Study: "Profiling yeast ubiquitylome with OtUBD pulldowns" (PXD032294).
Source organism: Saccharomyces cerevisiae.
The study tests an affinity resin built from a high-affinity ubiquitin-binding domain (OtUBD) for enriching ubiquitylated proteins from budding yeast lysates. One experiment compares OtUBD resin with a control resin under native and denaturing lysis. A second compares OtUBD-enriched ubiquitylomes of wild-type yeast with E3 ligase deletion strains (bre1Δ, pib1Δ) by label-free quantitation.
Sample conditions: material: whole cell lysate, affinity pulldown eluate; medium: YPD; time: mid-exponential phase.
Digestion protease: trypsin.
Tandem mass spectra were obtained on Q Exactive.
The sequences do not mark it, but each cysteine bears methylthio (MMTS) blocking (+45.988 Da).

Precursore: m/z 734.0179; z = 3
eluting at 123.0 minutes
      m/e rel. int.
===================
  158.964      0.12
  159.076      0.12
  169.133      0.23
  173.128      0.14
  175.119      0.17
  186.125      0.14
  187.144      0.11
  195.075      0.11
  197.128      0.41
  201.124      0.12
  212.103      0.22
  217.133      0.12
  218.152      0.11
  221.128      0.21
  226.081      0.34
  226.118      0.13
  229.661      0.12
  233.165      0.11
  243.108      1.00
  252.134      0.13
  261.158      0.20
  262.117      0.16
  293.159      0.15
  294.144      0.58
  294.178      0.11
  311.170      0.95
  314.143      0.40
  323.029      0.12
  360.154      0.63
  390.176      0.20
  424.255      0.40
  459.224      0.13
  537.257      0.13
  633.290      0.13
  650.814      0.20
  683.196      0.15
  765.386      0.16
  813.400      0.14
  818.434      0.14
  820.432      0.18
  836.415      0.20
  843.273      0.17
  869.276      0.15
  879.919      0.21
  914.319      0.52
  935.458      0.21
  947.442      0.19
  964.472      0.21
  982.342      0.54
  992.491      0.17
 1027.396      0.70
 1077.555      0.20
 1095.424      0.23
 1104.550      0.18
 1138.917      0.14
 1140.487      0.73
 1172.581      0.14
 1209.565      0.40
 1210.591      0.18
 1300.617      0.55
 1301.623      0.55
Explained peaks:
243.108: b2
360.154: int PFD
1301.623: y12 iso1
1300.617: y12
314.143: b3
226.081: b2-NH3
935.458: y9
879.919: y16^2
650.814: y12^2
820.432: y8
459.224: y9-H2O^2
537.257: y5
633.290: b11^2
Best candidate: NQAQPFDVPHMN(deam)GLLSDTSK 90%
Chemical formula: C94H146N26O33S | Precursor error: +2.4 ppm | Bonds covered: 7 of 19 | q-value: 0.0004 | Order taken from the database: N1-Q2, P5-V8, P9-M11, G13-L15, S16-K20